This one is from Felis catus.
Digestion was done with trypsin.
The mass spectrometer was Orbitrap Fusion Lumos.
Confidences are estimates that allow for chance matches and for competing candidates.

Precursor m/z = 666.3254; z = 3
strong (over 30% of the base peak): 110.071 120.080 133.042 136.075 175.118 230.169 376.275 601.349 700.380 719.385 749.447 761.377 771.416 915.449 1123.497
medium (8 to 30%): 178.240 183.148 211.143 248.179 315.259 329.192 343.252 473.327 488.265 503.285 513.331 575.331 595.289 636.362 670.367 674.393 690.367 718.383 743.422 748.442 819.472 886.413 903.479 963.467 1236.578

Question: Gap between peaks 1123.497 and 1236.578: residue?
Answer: The spacing comes out at 113.081. That corresponds to leucine or isoleucine (L/I), residue mass 113.084.

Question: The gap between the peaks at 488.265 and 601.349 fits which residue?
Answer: The step is 113.084; leucine or isoleucine (L/I) has residue mass 113.084 and matches it.

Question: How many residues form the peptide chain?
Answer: The peptide is 15 residues long.

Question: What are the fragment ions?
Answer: 175.118 y1 +R, 329.192 y3 +GP, 575.331 y5 +FV, 674.393 y6 +V, 963.467 y8 +C(+57.02)E, 1123.497 y9 +C(+57.02), 1236.578 y10 +I, 488.265 b3 +(+229.16)-NSG, 601.349 b4 +L, 761.377 b5 +C(+57.02), 120.080 imm(F), 133.042 imm(C(cam)), 230.169 tag ion

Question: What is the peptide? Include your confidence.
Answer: (+229.16)-NSGLC(+57.02)IC(+57.02)C(+57.02)EVFVGPR 0.99
Probable co-eluting peptide: (+229.16)-IYELAAGGTAVGTGLNTR [z=3] - 503.285 y4, 718.383 y7, 748.442 b4, 819.472 b5